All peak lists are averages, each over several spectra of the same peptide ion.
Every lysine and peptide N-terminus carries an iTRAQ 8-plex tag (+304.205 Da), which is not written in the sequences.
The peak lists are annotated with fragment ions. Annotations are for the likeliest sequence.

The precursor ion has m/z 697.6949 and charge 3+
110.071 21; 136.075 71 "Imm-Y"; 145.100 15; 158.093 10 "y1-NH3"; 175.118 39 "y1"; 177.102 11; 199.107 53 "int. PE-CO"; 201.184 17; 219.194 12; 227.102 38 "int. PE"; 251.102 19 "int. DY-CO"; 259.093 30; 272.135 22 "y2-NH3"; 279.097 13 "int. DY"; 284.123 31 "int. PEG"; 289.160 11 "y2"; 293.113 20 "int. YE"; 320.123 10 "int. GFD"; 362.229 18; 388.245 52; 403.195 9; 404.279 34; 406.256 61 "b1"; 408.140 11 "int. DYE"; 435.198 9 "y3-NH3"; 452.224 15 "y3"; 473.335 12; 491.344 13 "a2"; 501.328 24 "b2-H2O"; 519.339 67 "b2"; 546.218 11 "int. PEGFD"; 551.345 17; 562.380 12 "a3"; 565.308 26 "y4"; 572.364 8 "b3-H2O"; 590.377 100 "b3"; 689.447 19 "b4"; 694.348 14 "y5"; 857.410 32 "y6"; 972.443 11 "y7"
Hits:
1. TIAVPEGFDYELYNR (99%)
Modified residues: only the fixed ones
Bonds covered: 11 of 14
Organism: Arabidopsis thaliana
Stretches of unproven order: P5-F8

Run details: The specimen is from Arabidopsis thaliana. MS2 fragmentation method: HCD.